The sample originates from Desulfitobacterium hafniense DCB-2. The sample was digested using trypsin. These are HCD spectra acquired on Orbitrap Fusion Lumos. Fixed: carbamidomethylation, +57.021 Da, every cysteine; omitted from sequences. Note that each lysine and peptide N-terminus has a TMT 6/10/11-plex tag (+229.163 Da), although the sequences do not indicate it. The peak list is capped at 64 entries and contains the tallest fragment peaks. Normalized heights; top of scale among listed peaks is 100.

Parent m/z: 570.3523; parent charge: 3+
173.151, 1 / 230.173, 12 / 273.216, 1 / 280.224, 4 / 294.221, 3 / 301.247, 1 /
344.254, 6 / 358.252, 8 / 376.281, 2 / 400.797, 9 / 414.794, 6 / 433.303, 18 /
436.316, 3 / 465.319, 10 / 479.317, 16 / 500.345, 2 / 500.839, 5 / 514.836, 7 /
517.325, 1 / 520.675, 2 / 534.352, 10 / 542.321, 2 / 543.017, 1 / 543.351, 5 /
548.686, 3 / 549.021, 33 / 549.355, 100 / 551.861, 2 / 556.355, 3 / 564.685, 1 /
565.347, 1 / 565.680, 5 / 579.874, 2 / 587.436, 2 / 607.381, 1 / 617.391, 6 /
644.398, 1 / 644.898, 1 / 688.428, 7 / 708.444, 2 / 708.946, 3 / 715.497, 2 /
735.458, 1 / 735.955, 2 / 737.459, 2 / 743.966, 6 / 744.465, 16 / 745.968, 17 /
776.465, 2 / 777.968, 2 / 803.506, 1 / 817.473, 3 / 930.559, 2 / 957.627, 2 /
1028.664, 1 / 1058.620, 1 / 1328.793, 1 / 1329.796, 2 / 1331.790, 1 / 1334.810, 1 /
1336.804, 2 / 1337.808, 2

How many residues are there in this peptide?
9 residues long.

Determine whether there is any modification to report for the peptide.
Yes: oxidation on M6.

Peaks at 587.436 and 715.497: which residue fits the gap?
The residue mass of glutamine (Q) is 128.059, which matches the gap of 128.061.

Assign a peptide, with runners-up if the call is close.
KQLEAM(ox)TGK, probability 99%

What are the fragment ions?
230.173 intact tag, 294.221 b1^2+, 358.252 b2^2+, 376.281 y1, 414.794 b3^2+, 433.303 y2, 479.317 b4^2+, 514.836 b5^2+, 517.325 y3-NH3, 534.352 y3, 549.021 parent-CH4SO^3+, 587.436 b1, 617.391 y4-CH4SO, 688.428 y5-CH4SO, 715.497 b2, 817.473 y6-CH4SO, 930.559 y7-CH4SO, 957.627 b4, 1028.664 b5, 1058.620 y8-CH4SO

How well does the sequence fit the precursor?
Expected m/z 570.3460; deviation +11.0 ppm.

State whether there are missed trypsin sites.
1 left uncut: after K1.